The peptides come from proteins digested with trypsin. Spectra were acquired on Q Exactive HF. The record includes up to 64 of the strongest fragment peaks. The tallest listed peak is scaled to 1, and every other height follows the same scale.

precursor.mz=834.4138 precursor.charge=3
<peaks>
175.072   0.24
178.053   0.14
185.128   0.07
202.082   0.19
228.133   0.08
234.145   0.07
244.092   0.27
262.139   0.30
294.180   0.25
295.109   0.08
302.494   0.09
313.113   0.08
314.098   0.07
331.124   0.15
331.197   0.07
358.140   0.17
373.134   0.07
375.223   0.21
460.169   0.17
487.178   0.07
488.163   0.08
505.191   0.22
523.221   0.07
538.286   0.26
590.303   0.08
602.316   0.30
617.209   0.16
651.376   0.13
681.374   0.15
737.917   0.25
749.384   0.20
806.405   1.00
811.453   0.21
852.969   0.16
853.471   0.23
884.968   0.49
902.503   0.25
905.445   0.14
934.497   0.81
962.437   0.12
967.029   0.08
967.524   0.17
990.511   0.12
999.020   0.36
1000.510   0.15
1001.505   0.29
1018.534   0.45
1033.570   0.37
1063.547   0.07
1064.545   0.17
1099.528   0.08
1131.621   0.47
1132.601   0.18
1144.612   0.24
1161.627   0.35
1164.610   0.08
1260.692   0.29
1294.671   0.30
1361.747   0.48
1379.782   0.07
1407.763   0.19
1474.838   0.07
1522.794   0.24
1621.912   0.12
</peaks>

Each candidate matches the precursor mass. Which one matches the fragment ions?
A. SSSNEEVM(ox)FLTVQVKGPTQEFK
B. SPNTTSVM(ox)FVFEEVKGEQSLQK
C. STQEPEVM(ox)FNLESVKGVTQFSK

Best fit: A
Number of matched b and y ions: 18 for A, 0 for B and 1 for C.

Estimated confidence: 0.99
Ions assigned: y7 806.405, y8 934.497, y15(2+) 884.968, y12 1361.747, y9 1033.570, y17(2+) 999.020, y10 1161.627, y11 1260.692, b3-H2O 244.092, y2 294.180, y13(2+) 737.917, b2 175.072, y10-NH3 1144.612, y15-CH4SO(2+) isotope 853.471, b5 505.191, y14(2+) 811.453, y6 749.384, internal SN 202.082, y17-CH4SO(2+) isotope 967.524, b4-H2O 358.140, internal SNEE 460.169, y15-CH4SO(2+) 852.969, b6-NH3 617.209, y12(2+) 681.374, internal SNE 331.124, y14 1621.912, y17-NH3(2+) 990.511, internal SNE-H2O 313.113, y17-CH4SO(2+) 967.029, b5-NH3 488.163, internal VQ 228.133, y13 1474.838, internal EVM(ox)F 523.221, y18(2+) 1063.547, b5-H2O 487.178, internal NEE 373.134